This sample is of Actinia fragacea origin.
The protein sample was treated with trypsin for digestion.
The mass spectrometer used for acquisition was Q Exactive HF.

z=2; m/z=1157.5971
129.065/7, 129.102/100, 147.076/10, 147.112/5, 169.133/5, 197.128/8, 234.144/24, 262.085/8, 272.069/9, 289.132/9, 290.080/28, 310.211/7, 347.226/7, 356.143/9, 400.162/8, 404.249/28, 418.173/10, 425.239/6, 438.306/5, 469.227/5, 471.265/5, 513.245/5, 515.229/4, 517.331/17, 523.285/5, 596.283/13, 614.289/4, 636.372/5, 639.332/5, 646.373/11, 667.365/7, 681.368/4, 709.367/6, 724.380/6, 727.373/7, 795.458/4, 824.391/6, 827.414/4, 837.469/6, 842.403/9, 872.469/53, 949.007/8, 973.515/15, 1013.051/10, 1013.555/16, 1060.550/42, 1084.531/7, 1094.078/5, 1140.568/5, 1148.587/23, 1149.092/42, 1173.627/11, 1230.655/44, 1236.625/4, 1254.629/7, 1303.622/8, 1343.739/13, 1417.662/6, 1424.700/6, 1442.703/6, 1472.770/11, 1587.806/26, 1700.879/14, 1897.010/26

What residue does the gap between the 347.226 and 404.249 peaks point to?
The observed gap, 57.023, agrees with the residue mass of glycine (G), 57.021.

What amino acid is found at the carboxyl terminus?
Residue: lysine (K).

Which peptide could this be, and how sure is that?
#1 EC(cam)KPVIDELGISTPEELGISK, probability 99%

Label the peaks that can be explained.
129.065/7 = n/a, 129.102/100 = y1-H2O+, 147.076/10 = n/a, 147.112/5 = y1+, 169.133/5 = int. PV-CO, 197.128/8 = int. PV, 234.144/24 = y2+, 262.085/8 = a2+, 272.069/9 = b2-H2O+, 289.132/9 = int. C(cam)K, 290.080/28 = b2+, 310.211/7 = int. PVI, 347.226/7 = y3+, 356.143/9 = int. PEE, 400.162/8 = b3-H2O+, 404.249/28 = y4+, 418.173/10 = b3+, 425.239/6 = int. PVID, 438.306/5 = int. KPVI, 469.227/5 = int. PEEL, 471.265/5 = n/a, 513.245/5 = n/a, 515.229/4 = b4+, 517.331/17 = y5+, 523.285/5 = n/a, 596.283/13 = b5-H2O+, 614.289/4 = b5+, 636.372/5 = n/a, 639.332/5 = int. PEELGI, 646.373/11 = y6+, 667.365/7 = int. PVIDEL, 681.368/4 = n/a, 709.367/6 = b6-H2O+, 724.380/6 = n/a, 727.373/7 = b6+, 795.458/4 = n/a, 824.391/6 = b7-H2O+, 827.414/4 = n/a, 837.469/6 = n/a, 842.403/9 = b7+, 872.469/53 = y8+, 949.007/8 = y18++, 973.515/15 = y9+, 1013.051/10 = y19++, 1013.555/16 = y19++ isotope, 1060.550/42 = y10+, 1084.531/7 = b9+, 1094.078/5 = n/a, 1140.568/5 = n/a, 1148.587/23 = p-H2O++, 1149.092/42 = p-NH3++, 1173.627/11 = y11+, 1230.655/44 = y12+, 1236.625/4 = b11-H2O+, 1254.629/7 = b11+, 1303.622/8 = n/a, 1343.739/13 = y13+, 1417.662/6 = n/a, 1424.700/6 = b13-H2O+, 1442.703/6 = b13+, 1472.770/11 = y14+, 1587.806/26 = y15+, 1700.879/14 = y16+, 1897.010/26 = y18+

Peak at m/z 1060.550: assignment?
The m/z 1060.550 peak is y10+, meaning the last 10 residues (STPEELGISK), charge 1+.